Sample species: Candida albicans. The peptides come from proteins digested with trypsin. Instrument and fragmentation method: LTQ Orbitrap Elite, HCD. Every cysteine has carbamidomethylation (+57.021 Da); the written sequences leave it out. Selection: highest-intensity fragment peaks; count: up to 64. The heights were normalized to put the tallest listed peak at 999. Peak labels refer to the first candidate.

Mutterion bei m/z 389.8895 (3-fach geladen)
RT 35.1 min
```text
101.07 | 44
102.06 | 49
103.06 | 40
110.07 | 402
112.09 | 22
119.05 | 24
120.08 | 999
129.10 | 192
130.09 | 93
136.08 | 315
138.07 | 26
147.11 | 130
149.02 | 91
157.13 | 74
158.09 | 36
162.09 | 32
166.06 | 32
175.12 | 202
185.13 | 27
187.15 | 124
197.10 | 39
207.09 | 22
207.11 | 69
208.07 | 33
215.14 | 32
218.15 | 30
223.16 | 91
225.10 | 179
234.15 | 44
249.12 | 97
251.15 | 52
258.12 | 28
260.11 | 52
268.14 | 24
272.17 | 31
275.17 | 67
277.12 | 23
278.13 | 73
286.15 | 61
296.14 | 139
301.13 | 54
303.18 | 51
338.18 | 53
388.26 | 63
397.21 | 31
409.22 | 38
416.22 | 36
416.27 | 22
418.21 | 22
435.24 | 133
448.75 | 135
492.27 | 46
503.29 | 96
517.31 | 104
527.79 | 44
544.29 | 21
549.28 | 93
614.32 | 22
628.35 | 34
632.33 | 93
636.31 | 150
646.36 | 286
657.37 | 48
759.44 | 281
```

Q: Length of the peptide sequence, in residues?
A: Peptide length = 10 residues.

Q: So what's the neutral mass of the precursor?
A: Evaluating 3 × (m/z − 1.00728) gives 1166.647 Da.

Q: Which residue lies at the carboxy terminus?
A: Arginine, written R.

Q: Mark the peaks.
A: imm Q at 101.07 | imm E at 102.06 | imm H at 110.07 | imm R-NH3 at 112.09 | a2 at 157.13 | y1-NH3 at 158.09 | y1 at 175.12 | b2 at 185.13 | internal ASH-H2O at 278.13 | y2-NH3 at 286.15 | internal ASH at 296.14 | y2 at 303.18 | internal SHI at 338.18 | b4 at 409.22 | y3 at 416.27 | y7²⁺ at 448.75 | y8²⁺ at 492.27 | y4 at 517.31 | y9²⁺ at 527.79 | y5-H2O at 628.35 | y5 at 646.36 | y6 at 759.44

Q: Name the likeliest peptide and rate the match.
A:
* LASHIETIQR [99%]